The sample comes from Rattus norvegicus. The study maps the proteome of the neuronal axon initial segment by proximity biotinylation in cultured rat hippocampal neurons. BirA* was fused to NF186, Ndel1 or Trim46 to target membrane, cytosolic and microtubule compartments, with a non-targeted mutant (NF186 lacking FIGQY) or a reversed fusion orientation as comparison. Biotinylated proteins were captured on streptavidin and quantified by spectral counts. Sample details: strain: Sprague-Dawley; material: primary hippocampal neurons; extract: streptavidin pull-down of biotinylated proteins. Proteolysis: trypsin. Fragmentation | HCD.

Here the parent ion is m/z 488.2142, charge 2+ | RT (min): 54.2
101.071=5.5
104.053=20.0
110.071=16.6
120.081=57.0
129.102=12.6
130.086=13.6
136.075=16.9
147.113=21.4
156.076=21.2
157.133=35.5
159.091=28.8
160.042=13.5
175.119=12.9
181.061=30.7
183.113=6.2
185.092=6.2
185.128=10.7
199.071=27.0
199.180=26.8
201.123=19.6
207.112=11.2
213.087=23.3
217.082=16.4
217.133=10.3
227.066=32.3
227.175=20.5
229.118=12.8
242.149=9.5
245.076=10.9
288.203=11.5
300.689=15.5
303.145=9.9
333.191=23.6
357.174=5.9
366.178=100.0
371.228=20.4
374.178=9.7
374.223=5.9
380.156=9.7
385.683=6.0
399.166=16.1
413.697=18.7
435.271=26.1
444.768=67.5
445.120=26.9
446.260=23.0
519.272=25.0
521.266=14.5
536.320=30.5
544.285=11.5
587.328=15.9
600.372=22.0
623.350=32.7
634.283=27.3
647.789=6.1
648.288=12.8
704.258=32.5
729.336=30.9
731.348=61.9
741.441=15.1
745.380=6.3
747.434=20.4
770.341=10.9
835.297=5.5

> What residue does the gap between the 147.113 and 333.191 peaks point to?
A residue mass of 186.079, that of tryptophan (W), matches the observed gap of 186.078.

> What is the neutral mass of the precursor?
Take the m/z, subtract 1.00728, multiply what remains by 2, and you get 974.414 Da.

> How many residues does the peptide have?
Residue count: 7.

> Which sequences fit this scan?
EDPDWWK
ID confidence: very likely

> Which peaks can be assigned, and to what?
366.178: y5++; 731.348: y5; 227.066: b2-H2O; 159.091: imm. W; 519.272: y3; 333.191: y2; 147.113: y1; 217.082: a2; 399.166: internal PDW; 130.086: y1-NH3; 129.102: y1-H2O; 245.076: b2; 357.174: y5-H2O++